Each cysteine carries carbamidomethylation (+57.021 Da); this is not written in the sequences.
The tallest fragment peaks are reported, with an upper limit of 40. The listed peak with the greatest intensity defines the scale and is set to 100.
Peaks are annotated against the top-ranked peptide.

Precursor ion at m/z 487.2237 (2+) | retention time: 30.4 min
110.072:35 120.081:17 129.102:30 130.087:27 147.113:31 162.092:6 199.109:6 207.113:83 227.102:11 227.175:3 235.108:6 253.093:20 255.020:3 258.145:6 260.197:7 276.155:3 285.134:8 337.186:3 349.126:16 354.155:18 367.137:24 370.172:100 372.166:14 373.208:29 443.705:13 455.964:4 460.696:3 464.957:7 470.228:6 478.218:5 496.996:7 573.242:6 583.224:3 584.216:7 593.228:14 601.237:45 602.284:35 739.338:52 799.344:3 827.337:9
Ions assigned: 147.113 y1+, 276.155 y2+, 373.208 y3+, 602.284 y5+, 739.338 y6+, 370.172 y6++, 443.705 y7++, 235.108 b2+, 372.166 b3+, 601.237 b5+, 827.337 b7+, 129.102 y1-H2O+, 130.087 y1-NH3+, 258.145 y2-H2O+, 470.228 y4-NH3+, 354.155 b3-H2O+, 583.224 b5-H2O+, 584.216 b5-NH3+, 207.113 a2+, 573.242 a5+, 478.218 parent-H2O++, 199.109 int PE-CO, 227.102 int PE, 253.093 int HD, 285.134 int FH, 367.137 int HDN, 110.072 imm(H), 120.081 imm(F)
Candidate: SFHDNPEK
Reliability: almost certain
Alternatives: nothing close
Modifications: none | Molecular formula: C42H60N12O15 | Mass error: +2.8 ppm | Protein: COP9 signalosome complex subunit 3 (COPS3, Q9UNS2) | Location: 359-366 | Species: Homo sapiens | Precursor neutral mass: 972.433 Da

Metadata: Organism: Homo sapiens. The technique used to fragment the peptides was HCD.